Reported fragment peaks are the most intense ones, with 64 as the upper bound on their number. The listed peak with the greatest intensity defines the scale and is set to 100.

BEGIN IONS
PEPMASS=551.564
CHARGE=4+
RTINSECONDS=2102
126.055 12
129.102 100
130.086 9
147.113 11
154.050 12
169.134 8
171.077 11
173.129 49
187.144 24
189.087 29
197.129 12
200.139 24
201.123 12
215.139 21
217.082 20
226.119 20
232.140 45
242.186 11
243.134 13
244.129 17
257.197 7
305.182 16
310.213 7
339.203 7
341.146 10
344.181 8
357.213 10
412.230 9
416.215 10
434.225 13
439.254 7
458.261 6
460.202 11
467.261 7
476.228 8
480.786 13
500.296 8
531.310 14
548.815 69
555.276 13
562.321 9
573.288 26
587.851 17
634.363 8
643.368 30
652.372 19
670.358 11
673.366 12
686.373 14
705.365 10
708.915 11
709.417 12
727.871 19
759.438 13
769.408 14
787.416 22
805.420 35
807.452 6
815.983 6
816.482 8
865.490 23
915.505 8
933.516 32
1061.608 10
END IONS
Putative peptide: SEDKILTIEIKKGWKEGTK - high, 99%
Mods: none
Intensity explained: 53%
Protein match: DnaJ homolog subfamily B member 4 (DNAJB4, Q9UDY4)
Neutral mass: 2202.227 Da
Stretches of unproven order: S1-E2, D3-K4, G13-W14, G17-T18
Annotated peaks: y1-H2O at 129.102; y7 at 805.420; y8 at 933.516; y11-H2O++ at 643.368; a2 at 189.087; b5 at 573.288; b7 at 787.416; b2 at 217.082; y11++ at 652.372; y10++ at 587.851; y3 at 305.182; y9++ at 531.310; b7-H2O at 769.408; b6 at 686.373; y4 at 434.225; y13++ at 759.438; b5-H2O at 555.276; y12++ isotope at 709.417; y1 at 147.113; y12++ at 708.915; b4 at 460.202; int(DKI) at 357.213; y4-H2O at 416.215; y9 at 1061.608; y5 at 562.321; y1-NH3 at 130.086; y14++ isotope at 816.482; int(KKGW) at 500.296; int(TIE) at 344.181; y8-H2O at 915.505; y8++ at 467.261; y14++ at 815.983; y8-H2O++ at 458.261

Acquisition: The sample comes from Homo sapiens. Digestion: trypsin. Fragmented by HCD.